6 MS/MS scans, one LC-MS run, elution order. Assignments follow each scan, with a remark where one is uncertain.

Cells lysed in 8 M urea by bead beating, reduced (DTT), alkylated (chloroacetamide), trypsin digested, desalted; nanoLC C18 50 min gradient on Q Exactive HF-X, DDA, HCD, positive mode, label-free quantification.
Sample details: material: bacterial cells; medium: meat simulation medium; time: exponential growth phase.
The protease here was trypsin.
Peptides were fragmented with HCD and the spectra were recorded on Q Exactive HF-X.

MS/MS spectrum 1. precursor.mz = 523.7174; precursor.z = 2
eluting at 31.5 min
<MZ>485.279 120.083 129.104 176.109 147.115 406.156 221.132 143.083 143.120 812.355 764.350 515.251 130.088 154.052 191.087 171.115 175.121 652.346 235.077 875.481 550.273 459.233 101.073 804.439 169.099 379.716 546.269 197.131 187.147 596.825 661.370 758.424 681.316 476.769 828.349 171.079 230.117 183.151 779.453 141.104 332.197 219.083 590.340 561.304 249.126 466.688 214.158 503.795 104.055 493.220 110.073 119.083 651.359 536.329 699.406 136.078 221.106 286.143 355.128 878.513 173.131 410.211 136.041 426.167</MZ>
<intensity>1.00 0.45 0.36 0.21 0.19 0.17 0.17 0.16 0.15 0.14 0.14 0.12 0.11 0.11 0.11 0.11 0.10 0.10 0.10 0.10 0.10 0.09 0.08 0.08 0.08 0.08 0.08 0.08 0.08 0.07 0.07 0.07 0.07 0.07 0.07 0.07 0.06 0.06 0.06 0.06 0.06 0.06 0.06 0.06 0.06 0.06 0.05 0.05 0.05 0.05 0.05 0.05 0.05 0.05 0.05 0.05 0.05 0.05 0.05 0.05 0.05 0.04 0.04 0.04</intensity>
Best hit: SM(+15.99)MMSMGQK
Probability: 55%
Competing matches: SMM(+15.99)MSMGQK (30%)
Positional isomers that this scan does not fully resolve.
Peaks accounted for for the leading candidate: 101.073 (imm. Q); 104.055 (imm. M); 129.104 (y1-H2O); 130.088 (y1-NH3); 147.115 (y1); 171.079 (b2-CH4SO); 235.077 (b2); 332.197 (y3); 550.273 (y5); 681.316 (y6); 812.355 (y7)

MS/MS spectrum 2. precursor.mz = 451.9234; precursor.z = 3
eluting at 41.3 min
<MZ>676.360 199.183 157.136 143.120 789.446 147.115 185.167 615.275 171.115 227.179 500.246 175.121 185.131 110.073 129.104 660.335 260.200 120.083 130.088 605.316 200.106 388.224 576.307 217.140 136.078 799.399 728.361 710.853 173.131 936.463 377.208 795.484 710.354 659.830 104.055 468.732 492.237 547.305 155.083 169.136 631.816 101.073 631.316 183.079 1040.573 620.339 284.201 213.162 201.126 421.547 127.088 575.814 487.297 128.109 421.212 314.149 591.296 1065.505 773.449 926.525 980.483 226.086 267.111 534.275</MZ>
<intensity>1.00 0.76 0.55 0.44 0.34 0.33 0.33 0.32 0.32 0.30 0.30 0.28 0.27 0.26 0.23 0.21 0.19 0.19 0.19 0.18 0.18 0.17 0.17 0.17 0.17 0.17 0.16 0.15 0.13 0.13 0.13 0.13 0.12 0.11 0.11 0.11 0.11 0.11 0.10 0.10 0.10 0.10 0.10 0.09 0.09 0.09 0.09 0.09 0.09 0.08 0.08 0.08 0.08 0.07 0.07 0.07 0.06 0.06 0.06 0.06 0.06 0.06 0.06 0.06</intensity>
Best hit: IAQNMGHDLILK selected as M+1
Probability: 99%
Competing matches: none in contention
Peaks accounted for: 101.073 (imm. Q); 104.055 (imm. M); 110.073 (imm. H); 129.104 (y1-H2O); 130.088 (y1-NH3); 147.115 (y1); 157.136 (a2); 185.131 (b2); 260.200 (y2); 314.149 (int AQN); 575.814 (y10-H2O++); 576.307 (y10-NH3++); 620.339 (y11++); 795.484 (y7); 926.525 (y8); 980.483 (b9); 1040.573 (y9)

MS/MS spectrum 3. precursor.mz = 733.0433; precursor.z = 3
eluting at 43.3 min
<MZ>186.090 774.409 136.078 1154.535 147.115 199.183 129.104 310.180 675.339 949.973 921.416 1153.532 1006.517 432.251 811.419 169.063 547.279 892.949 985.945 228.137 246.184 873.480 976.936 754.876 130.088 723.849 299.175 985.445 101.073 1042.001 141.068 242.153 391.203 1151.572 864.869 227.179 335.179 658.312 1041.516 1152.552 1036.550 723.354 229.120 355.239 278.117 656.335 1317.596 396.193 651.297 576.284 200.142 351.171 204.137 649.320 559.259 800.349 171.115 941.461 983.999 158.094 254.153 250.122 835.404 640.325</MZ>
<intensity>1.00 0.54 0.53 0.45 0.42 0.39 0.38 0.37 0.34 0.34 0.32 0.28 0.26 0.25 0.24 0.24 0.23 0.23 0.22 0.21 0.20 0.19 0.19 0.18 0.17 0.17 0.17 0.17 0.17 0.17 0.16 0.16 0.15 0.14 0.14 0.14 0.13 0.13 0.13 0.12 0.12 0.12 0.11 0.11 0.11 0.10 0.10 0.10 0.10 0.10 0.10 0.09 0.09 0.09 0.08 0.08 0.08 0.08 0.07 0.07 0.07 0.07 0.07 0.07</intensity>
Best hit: ANLNYINDKDYVVQN(+0.98)GEVK
Probability: 99%
Competing matches: none in contention
Error: +17.4 ppm
Peaks accounted for: 101.073 (imm. Q); 129.104 (y1-H2O); 130.088 (y1-NH3); 136.078 (imm. Y); 147.115 (y1); 158.094 (a2); 169.063 (b2-NH3); 186.090 (b2); 200.142 (int NL-CO); 228.137 (int NL); 229.120 (int EV); 246.184 (y2); 250.122 (int NY-CO); 278.117 (int NY); 299.175 (b3); 391.203 (int LNY); 396.193 (b4-NH3); 432.251 (y4); 547.279 (y5); 559.259 (b5-NH3); 576.284 (b5); 658.312 (y6-NH3); 675.339 (y6); 754.876 (y13++); 774.409 (y7); 811.419 (y14++); 873.480 (y8); 892.949 (y15++); 941.461 (y16-NH3++); 949.973 (y16++); 1006.517 (y17++); 1036.550 (y9); 1151.572 (y10)

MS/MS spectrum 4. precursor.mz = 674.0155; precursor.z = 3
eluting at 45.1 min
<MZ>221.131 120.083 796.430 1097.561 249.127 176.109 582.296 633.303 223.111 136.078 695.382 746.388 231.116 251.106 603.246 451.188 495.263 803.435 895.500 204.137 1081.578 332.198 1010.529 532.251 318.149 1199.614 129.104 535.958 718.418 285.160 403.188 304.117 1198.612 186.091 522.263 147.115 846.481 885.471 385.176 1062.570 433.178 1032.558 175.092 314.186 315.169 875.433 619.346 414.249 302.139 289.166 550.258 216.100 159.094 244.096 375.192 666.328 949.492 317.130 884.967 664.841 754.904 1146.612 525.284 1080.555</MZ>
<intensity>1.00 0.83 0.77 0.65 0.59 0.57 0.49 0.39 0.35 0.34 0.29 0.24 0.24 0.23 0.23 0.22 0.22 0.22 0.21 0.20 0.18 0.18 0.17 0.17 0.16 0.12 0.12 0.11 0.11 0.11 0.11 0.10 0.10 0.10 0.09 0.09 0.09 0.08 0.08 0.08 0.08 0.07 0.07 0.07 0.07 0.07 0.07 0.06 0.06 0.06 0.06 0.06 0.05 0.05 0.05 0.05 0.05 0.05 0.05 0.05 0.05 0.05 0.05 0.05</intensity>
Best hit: SYYPNANKPSFNVGYGLK selected as M+1
Probability: 75%
Competing matches: none in contention
Peaks accounted for: 120.083 (imm. F); 129.104 (y1-H2O); 136.078 (imm. Y); 147.115 (y1); 223.111 (a2); 251.106 (b2); 314.186 (int ANK); 525.284 (int PNANK); 535.958 (y15+++); 746.388 (y14-NH3++); 754.904 (y14++); 803.435 (y15++); 884.967 (y16++); 885.471 (y16++ isotope); 1081.578 (y10)

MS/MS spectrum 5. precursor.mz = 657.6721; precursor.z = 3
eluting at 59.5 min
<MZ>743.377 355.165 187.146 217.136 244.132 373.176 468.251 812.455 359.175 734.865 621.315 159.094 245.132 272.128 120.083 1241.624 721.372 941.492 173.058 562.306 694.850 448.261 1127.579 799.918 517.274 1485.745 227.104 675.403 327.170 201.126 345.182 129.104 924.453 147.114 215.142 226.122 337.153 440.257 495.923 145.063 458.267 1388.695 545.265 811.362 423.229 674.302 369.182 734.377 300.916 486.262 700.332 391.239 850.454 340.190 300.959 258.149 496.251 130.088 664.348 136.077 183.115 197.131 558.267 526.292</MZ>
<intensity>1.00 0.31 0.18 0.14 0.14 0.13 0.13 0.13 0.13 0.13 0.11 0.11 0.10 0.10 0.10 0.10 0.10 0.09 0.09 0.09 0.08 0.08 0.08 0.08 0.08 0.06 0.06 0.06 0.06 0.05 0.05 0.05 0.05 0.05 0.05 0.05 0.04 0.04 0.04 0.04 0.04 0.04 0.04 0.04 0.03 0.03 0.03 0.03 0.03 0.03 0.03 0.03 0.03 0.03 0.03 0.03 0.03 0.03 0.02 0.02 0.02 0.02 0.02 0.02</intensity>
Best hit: N(+0.98)GVTIPFNWEHINGPFK
Probability: 98%
Competing matches: none in contention
Error: +13.1 ppm
Peaks accounted for: 120.083 (imm. F); 129.104 (y1-H2O); 130.088 (y1-NH3); 145.063 (a2); 147.114 (y1); 159.094 (imm. W); 173.058 (b2); 183.115 (int VT-H2O); 187.146 (int TI-CO); 197.131 (int TI-H2O); 201.126 (int VT); 215.142 (int TI); 217.136 (int PF-CO); 244.132 (a3); 245.132 (int PF); 258.149 (int GVT); 272.128 (b3); 345.182 (a4); 355.165 (b4-H2O); 359.175 (int PFN); 373.176 (b4); 391.239 (y3); 448.261 (y4); 458.267 (a5); 468.251 (b5-H2O); 486.262 (b5); 562.306 (y5); 621.315 (y10++); 674.302 (int PFNWE); 694.850 (y11++); 734.377 (y12-H2O++); 734.865 (y12-NH3++); 743.377 (y12++); 799.918 (y13++); 811.362 (int PFNWEH); 812.455 (y7); 941.492 (y8); 1127.579 (y9); 1241.624 (y10); 1388.695 (y11); 1485.745 (y12)

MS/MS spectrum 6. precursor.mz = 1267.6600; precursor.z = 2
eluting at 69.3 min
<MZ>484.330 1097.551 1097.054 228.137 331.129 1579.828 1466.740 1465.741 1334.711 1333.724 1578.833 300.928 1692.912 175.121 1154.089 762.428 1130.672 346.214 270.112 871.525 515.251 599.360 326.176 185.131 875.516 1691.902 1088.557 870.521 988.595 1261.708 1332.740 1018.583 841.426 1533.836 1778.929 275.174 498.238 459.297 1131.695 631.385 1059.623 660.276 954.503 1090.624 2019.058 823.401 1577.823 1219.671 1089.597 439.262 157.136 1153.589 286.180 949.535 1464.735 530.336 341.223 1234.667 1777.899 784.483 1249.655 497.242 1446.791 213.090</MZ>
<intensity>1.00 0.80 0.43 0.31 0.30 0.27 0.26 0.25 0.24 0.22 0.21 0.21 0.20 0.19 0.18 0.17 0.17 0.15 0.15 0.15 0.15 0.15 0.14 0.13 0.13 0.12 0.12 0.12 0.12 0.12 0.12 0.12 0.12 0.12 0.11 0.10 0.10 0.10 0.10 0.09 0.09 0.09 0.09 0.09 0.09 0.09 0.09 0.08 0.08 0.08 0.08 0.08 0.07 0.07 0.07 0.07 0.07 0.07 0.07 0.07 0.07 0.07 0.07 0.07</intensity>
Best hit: LNLPGDFNESNAMAALIMTALAGAK selected as M+1
Probability: 80%
Competing matches: LNLPGDFN(+0.98)ESNAMAALIMTALAGAK (15%)
Deamidation and a 13C precursor both add about 1 Da.
Peaks accounted for for the leading candidate: 228.137 (b2); 270.112 (int PGD); 275.174 (y3); 286.180 (int TAL); 331.129 (int NES); 341.223 (b3); 346.214 (y4); 459.297 (y5); 530.336 (y6); 631.385 (y7); 762.428 (y8); 875.516 (y9); 988.595 (y10); 1059.623 (y11); 1088.557 (y22-NH3++); 1097.054 (y22++); 1097.551 (y22++ isotope); 1130.672 (y12); 1153.589 (y23++); 1154.089 (y23++ isotope); 1261.708 (y13); 1332.740 (y14); 1446.791 (y15); 1533.836 (y16)